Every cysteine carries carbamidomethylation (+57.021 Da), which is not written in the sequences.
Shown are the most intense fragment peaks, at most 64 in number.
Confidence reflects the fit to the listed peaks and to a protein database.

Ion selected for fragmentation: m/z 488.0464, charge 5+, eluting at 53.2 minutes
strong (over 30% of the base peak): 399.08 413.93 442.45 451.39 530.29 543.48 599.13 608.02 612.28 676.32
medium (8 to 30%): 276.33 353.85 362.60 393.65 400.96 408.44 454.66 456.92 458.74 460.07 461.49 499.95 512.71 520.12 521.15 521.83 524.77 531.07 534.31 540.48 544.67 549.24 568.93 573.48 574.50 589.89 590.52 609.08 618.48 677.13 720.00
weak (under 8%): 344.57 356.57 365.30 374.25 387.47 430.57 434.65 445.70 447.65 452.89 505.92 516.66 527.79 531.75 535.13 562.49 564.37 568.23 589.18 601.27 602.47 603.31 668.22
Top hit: DQRGQGRNFYESDGPGANLVKK
Confidence in the match: 99%
Mods: none
Molecular formula: C103H162N34O35
Backbone bonds with an ion: 9 of 21
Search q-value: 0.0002
Annotated peaks: 374.25 [y3], 601.27 [y5], 413.93 [y8 2+], 442.45 [y9 2+], 499.95 [y10 2+], 543.48 [y11 2+], 608.02 [y12 2+], 599.13 [y16 3+], 530.29 [b9 2+], 676.32 [b11 2+], 451.39 [b11 3+], 720.00 [b12 2+], 568.23 [b5-NH3]

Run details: The material is from Schizosaccharomyces pombe OY26. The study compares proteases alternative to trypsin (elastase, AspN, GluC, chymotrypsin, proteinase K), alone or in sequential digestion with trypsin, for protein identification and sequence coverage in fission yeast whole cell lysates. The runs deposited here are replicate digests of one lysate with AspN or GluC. The digest was prepared with Asp-N. Instrument = LTQ Orbitrap Elite; fragmentation = CID. MS2 resolution: low (0.5 m/z tolerance).